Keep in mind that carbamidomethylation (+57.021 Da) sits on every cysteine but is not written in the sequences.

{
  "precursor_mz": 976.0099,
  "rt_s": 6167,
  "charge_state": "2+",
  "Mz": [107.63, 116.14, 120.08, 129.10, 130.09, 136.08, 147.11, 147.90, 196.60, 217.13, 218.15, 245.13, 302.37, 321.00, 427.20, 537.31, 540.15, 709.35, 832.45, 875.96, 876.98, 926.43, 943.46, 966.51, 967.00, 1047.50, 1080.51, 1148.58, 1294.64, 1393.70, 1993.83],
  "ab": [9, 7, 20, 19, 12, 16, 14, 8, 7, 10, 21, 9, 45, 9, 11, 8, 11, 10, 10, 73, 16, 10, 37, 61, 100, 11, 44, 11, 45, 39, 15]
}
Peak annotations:
* 147.11 = y1
* 218.15 = y2
* 709.35 = y6
* 943.46 = y8
* 1080.51 = y9
* 1294.64 = y11
* 1393.70 = y12
* 875.96 = y15^2+
* 129.10 = y1-H2O
* 130.09 = y1-NH3
* 926.43 = y8-NH3
* 427.20 = b4-NH3
* 966.51 = precursor-H2O^2+
* 967.00 = precursor-NH3^2+
* 217.13 = internal-PF-CO
* 245.13 = internal-PF
* 120.08 = F immonium
* 136.08 = Y immonium
Candidates, best first:
  QAPFLVTLHYAFQTDAK selected as M+1 (prob. 90%)
Formula: C92H136N22O25
Share of listed intensity explained: 77%
Protein match: Ribosomal protein S6 kinase alpha-4 (RPS6KA4, O75676)
Protein's organism: Homo sapiens
Stretches of unproven order: Q1-A2, P3-L5, T7-L8, Y10-A11, F12-D15

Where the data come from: This one is from Homo sapiens. Recorded for this sample: material: cultured breast cancer cells. The proteins underwent trypsin digestion. Fragmentation technique: HCD.